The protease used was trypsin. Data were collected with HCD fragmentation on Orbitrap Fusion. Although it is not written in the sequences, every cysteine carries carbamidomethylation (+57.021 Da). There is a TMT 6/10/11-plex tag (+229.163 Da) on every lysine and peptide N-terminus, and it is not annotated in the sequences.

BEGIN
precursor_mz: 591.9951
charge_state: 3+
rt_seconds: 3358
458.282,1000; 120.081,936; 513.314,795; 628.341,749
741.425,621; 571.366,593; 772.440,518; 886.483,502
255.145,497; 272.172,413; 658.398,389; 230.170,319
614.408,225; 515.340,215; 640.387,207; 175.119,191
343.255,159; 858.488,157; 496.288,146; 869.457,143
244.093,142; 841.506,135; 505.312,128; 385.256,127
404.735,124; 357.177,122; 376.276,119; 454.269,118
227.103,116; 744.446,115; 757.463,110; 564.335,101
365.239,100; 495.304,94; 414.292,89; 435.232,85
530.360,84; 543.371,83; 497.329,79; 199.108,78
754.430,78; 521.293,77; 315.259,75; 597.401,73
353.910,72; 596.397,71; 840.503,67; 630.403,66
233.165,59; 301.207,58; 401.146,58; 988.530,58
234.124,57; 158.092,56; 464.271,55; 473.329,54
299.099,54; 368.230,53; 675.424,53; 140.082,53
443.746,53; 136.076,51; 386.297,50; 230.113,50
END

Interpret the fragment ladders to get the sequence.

Precursor neutral mass is 1772.963 Da (m/z 591.9951, charge state 3+).

Reading from the C-terminal end, the y series starts at water plus a proton (19.018):
y1 175.119: +156.101 = R
y2 272.172: +97.053 = P
y3 385.256: +113.084 = L/I
y4 513.314: +128.058 = Q
y5 628.341: +115.027 = D
y6 741.425: +113.084 = L/I
Last y ion to whole peptide (MH+): 1032.55 = residues left unassigned

b ladder (N-terminus first), start = proton (1.007):
b1 343.255: +342.248 = L/I with the terminal +229.16
b2 458.282: +115.027 = D
b3 571.366: +113.084 = L/I
b4 658.398: +87.032 = S
b5 772.440: +114.042 = N
b6 886.483: +114.043 = N

From b 886.483, y 741.425 and the neutral mass: 147.07 = F

Answer: the peptide is LDLSNNFLDQLPR, with calculated mass 1772.962 Da. These steps cannot tell L from I.

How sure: very strong, 99%
What each peak is: {"120.081": "imm. F", "158.092": "y1-NH3", "175.119": "y1", "230.170": "intact tag", "244.093": "int. DQ", "255.145": "y2-NH3", "272.172": "y2", "315.259": "a1", "343.255": "b1", "357.177": "int. LDQ", "368.230": "y3-NH3", "385.256": "y3", "458.282": "b2", "495.304": "y4-H2O", "496.288": "y4-NH3", "513.314": "y4", "543.371": "a3", "571.366": "b3", "628.341": "y5", "630.403": "a4", "640.387": "b4-H2O", "658.398": "b4", "741.425": "y6", "744.446": "a5", "754.430": "b5-H2O", "772.440": "b5", "858.488": "a6", "869.457": "b6-NH3", "886.483": "b6"}